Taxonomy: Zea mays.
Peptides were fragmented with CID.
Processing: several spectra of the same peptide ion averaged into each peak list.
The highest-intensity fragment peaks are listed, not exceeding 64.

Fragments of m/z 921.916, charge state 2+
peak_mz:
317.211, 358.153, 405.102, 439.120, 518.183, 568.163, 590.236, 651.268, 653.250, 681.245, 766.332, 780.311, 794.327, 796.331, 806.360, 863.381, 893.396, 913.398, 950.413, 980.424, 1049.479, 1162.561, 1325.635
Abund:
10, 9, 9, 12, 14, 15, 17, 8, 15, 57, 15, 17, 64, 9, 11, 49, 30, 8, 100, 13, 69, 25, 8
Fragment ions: 317.211 y3, 358.153 b3, 405.102 int. EDC[+57.0215], 439.120 int. DC[+57.0215]Y, 518.183 b4, 568.163 int. EDC[+57.0215]Y, 653.250 a5, 681.245 b5, 766.332 a6, 794.327 b6, 806.360 y7, 863.381 y8, 893.396 b7, 913.398 precursor-NH3(2+), 950.413 y9, 980.424 b8, 1049.479 y10, 1162.561 y11
Hits:
  IEDC[+57.0215]YIVSGDDC[+57.0215]VAVK, probability 99%
Modified residues: carbamidomethylation on C4 and carbamidomethylation on C12
Chemical formula: C77H123N19O29S2
Share of listed intensity explained: 90%